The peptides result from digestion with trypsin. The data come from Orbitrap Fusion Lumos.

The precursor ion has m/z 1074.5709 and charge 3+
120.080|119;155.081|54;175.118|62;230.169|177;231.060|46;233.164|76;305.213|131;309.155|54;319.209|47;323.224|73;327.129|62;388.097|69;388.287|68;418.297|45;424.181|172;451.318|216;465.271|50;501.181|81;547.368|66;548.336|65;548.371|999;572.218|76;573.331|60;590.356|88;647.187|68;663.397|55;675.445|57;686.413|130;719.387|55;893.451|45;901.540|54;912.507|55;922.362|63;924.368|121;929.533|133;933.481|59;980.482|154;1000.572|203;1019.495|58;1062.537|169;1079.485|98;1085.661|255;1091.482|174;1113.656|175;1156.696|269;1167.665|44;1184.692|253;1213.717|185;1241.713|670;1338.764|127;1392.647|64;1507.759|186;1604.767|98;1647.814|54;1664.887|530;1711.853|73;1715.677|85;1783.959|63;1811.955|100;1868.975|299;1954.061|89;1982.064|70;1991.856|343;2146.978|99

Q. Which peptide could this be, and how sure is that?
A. {"[+304.2071]-ERIPEALAGPPNDFGLFLSDDDPK[+304.2071]": 0.99}

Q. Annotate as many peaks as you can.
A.
451.318: y1 +K[+304.2071]
548.371: y2 +P
663.397: y3 +D
893.451: y5 +DD
980.482: y6 +S
1019.495: y16^2+
590.356: b2 +[+304.2071]-ER
929.533: b5 +IPE
465.271: b5^2+
1000.572: b6 +A
1113.656: b7 +L
1184.692: b8 +A
1241.713: b9 +G
1338.764: b10 +P
1664.887: b13 +PND
1811.955: b14 +F
1868.975: b15 +G
1982.064: b16 +L
573.331: b2-NH3
686.413: b3-NH3
912.507: b5-NH3
1167.665: b8-NH3
675.445: a3
901.540: a5
1085.661: a7
1156.696: a8
1213.717: a9
1783.959: a14
1954.061: a16
155.081: int GP
231.060: int DD
309.155: int PPN
327.129: int PND
424.181: int PPND
120.080: Imm-F
305.213: tag ion

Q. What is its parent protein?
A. Talin-1 (Tln1, P26039), residues 34 to 57.

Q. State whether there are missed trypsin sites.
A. The sequence shows 1: after R2.